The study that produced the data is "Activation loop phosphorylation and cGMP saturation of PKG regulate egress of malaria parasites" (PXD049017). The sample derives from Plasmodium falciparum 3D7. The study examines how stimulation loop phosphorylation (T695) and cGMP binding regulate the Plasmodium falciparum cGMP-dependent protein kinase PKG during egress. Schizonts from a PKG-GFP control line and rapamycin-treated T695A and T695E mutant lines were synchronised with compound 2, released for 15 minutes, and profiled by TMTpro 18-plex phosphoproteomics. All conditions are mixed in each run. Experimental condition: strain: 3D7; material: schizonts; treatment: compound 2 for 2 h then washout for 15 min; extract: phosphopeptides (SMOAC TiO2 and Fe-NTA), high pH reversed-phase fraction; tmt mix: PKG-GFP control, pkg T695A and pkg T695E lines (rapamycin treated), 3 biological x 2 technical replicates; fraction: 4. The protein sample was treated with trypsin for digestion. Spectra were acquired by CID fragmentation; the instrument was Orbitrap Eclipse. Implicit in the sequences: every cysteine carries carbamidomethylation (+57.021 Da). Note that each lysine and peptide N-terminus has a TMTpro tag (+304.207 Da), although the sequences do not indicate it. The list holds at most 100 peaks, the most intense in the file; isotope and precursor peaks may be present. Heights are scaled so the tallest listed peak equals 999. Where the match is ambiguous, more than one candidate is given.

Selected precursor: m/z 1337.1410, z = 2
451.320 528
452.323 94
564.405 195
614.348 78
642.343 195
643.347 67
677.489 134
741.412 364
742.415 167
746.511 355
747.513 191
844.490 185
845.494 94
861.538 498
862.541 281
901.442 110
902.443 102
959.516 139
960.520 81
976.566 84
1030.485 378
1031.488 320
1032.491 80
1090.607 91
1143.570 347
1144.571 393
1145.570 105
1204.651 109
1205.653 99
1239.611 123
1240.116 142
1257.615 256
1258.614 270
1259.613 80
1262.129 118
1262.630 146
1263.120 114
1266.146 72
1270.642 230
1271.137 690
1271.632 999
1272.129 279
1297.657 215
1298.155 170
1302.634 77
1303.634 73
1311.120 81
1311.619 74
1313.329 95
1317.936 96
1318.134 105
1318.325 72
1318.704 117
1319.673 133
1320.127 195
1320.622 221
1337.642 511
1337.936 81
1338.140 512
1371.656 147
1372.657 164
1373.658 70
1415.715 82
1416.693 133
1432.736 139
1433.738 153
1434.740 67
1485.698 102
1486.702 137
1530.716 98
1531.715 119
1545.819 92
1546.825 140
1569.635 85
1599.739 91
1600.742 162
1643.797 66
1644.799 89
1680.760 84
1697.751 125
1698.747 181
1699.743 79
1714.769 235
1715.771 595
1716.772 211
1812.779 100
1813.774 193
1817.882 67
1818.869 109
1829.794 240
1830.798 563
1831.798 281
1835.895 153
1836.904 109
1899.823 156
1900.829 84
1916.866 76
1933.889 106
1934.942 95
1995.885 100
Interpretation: SSYVCELNNNNDDS[Phospho]LLK (0.99)
PTMs: phosphorylation on S14
Theoretical neutral mass: 2672.2650 Da
Precursor mass error: +0.9 ppm
From protein: Allantoicase domain-containing protein (PF3D7_0729100, C0H4Q1)
Residues: 1092-1108
Residues whose order the peaks leave open: S1-Y3
Fragment ions:
* 451.320 = y1
* 861.538 = y5-H3PO4
* 1144.571 = b7 isotope
* 1030.485 = b6
* 741.412 = b4
* 746.511 = y4-H3PO4
* 1143.570 = b7
* 1031.488 = b6 isotope
* 862.541 = y5-H3PO4 isotope
* 1258.614 = b8 isotope
* 1257.615 = b8
* 1829.794 = b13
* 1714.769 = b12
* 564.405 = y2
* 642.343 = b3
* 1813.774 = b13-NH3 isotope
* 747.513 = y4-H3PO4 isotope
* 844.490 = y4
* 1698.747 = b12-NH3 isotope
* 742.415 = b4 isotope
* 1372.657 = b9 isotope
* 1600.742 = b11 isotope
* 1433.738 = y10-H3PO4 isotope
* 1371.656 = b9
* 1546.825 = y11-H3PO4 isotope
* 1432.736 = y10-H3PO4
* 959.516 = y5
* 1486.702 = b10 isotope
* 677.489 = y3
* 1697.751 = b12-NH3
* 1239.611 = b8-H2O
* 1531.715 = y10 isotope
* 1318.704 = y9-H3PO4
* 901.442 = b5
* 1204.651 = y8-H3PO4
* 1145.570 = b7 2nd isotope
* 1485.698 = b10
* 902.443 = b5 isotope
* 1812.779 = b13-NH3
* 1205.653 = y8-H3PO4 isotope
* 1530.716 = y10
* 845.494 = y4 isotope
* 452.323 = y1 isotope
* 1545.819 = y11-H3PO4
* 1090.607 = y7-H3PO4
* 1599.739 = b11
* 1644.799 = y11 isotope
* 976.566 = y6-H3PO4
* 960.520 = y5 isotope
* 1259.613 = b8 2nd isotope
* 1032.491 = b6 2nd isotope
* 1699.743 = b12-NH3 2nd isotope
* 614.348 = a3
* 1302.634 = y8
* 1303.634 = y8 isotope
* 1373.658 = b9 2nd isotope
* 643.347 = b3 isotope
* 1434.740 = y10-H3PO4 2nd isotope
* 1643.797 = y11